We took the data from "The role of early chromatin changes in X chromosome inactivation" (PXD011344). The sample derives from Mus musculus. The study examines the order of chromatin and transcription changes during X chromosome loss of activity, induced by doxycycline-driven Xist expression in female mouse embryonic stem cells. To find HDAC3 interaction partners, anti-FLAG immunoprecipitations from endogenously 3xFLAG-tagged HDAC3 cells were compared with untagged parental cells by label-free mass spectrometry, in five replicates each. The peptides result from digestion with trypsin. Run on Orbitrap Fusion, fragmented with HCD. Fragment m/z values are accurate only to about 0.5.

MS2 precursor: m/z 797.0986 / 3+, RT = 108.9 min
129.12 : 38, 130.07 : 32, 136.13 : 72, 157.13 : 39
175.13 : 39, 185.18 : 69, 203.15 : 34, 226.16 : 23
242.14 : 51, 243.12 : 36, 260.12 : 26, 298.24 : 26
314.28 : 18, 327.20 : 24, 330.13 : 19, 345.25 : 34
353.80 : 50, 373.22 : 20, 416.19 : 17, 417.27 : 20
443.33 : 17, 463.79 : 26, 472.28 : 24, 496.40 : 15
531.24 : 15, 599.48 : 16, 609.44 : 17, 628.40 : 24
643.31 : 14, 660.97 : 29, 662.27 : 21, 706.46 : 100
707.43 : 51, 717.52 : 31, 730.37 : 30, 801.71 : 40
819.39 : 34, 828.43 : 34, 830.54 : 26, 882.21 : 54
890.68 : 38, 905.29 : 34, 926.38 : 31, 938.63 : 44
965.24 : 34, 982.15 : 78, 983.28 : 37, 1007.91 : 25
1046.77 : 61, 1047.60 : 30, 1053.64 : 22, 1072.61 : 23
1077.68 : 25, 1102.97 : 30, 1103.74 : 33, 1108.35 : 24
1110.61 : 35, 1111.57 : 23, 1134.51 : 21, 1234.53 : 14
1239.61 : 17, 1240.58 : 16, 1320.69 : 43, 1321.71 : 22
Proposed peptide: LALESICLLLGESTTDWKQIR, near certain, 99%
Modifications: none; Elemental formula: C106H177N27O33S; Calculated mass: 2388.2723 Da; Precursor mass error: +0.7 ppm; Cleavages seen: 10 of 20; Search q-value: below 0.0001; Protein match: Cytoplasmic dynein 1 heavy chain 1 (Dync1h1, Q9JHU4); Position in protein: 3317-3337; Species: Mus musculus; Residues whose order the peaks leave open: L1-A2, C7-L9, G11-E12, S13-K18, Q19-I20
Fragment matches: a2+ or y1-H2O+ 157.13, y1+ 175.13, b2+ 185.18, b3+ 298.24, b6++ 314.28, y3+ 416.19, b5-H2O+ 496.40, a6+ 599.48, b6-H2O+ 609.44, b12++ 628.40, y11++ 660.97, y12++ 717.52, y5+ or b7+ 730.37, y14++ or b16++ 830.54, y15++ 882.21, y16++ 938.63, y17++ 982.15, y18++ 1046.77, y19++ 1102.97, b20++ 1108.35, y9+ 1134.51, y11+ 1320.69, y11+ M+1 1321.71